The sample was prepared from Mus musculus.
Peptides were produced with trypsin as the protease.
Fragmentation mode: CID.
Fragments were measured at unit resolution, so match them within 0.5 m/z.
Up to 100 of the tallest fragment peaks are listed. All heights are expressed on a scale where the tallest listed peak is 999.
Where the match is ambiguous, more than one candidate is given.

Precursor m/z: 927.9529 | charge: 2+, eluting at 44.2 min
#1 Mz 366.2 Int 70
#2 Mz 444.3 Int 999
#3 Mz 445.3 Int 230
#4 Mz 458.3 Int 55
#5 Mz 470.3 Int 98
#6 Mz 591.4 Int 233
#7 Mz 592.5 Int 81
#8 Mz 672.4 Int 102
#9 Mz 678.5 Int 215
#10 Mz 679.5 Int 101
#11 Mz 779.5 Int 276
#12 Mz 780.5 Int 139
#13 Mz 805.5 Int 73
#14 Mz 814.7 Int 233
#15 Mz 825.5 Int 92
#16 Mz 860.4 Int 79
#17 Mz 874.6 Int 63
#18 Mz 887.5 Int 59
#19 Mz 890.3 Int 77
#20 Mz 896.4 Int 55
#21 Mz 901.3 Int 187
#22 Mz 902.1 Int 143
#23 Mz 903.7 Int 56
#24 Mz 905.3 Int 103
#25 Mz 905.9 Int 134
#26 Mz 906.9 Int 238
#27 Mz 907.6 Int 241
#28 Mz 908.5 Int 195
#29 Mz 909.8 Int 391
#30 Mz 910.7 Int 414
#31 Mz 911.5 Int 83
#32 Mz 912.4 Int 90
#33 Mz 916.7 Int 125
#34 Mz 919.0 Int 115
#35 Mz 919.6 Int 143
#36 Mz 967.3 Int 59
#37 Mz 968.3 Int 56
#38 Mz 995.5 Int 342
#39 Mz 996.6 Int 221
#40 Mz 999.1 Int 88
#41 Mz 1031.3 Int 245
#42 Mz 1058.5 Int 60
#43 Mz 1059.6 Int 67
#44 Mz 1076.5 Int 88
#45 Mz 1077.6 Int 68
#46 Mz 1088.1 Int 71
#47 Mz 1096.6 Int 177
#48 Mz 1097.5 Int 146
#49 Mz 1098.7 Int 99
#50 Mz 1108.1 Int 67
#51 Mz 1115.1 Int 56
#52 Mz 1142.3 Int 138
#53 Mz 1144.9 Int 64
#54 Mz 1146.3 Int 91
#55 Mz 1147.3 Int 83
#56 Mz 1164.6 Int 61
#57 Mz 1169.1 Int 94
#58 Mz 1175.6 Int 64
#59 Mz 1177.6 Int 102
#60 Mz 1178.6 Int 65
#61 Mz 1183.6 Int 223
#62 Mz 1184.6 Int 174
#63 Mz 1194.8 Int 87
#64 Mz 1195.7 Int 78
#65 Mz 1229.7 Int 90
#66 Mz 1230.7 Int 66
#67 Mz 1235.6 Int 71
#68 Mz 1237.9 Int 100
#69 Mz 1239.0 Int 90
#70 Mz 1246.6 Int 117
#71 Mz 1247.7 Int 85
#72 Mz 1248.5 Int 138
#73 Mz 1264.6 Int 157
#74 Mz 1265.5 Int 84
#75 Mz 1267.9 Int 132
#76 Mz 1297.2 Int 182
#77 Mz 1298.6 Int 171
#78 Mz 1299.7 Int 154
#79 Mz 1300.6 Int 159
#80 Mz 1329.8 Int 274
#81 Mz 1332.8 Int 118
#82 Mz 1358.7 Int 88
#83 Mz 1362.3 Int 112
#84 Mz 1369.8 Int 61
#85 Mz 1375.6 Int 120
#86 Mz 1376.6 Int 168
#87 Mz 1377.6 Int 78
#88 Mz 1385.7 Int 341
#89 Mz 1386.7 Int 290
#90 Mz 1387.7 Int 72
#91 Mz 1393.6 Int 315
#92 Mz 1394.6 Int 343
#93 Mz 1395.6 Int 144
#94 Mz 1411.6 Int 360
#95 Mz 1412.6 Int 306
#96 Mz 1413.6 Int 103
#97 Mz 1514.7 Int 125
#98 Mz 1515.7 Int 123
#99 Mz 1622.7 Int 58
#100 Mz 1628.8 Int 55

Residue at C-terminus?
Lysine, symbol K.

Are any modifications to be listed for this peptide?
Nope.

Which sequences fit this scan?
* LNLESDSTSETSFPLSK, very high

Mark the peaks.
444.3 y4 | 591.4 y5 +F | 678.5 y6 +S | 779.5 y7 +T | 908.5 y8 +E | 995.5 y9 +S | 1096.6 y10 +T | 1183.6 y11 +S | 1298.6 y12 +D | 1385.7 y13 +S | 1514.7 y14 +E | 814.7 y15^2 +L | 470.3 b4 | 672.4 b6 +SD | 860.4 b8 +ST | 1076.5 b10 +SE | 1177.6 b11 +T | 1264.6 b12 +S | 1411.6 b13 +F | 805.5 y15-H2O^2 | 1058.5 b10-H2O | 1059.6 b10-NH3 | 1246.6 b12-H2O | 1393.6 b13-H2O | 1394.6 b13-NH3 | 919.0 precursor-H2O^2 | 445.3 y4 13C | 679.5 y6 13C | 780.5 y7 13C | 996.6 y9 13C | 1077.6 b10 13C | 1097.5 y10 13C | 1178.6 b11 13C | 1184.6 y11 13C | 1247.7 b12-H2O 13C | 1265.5 b12 13C | 1299.7 y12 13C | 1386.7 y13 13C | 1395.6 b13-NH3 13C | 1412.6 b13 13C | 1515.7 y14 13C

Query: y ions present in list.
y4, y5, y6, y7, y8, y9, y10, y11, y12, y13, y14 and y15.

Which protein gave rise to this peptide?
Isthmin-1 (Ism1, A2ATD1), residues 42 to 58.

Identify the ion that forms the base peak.
m/z 444.3: y4, the last 4 residues (PLSK), charge 1+.

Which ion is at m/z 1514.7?
The annotation at m/z 1514.7 is y14, which stands for the last 14 residues (ESDSTSETSFPLSK), charge 1+.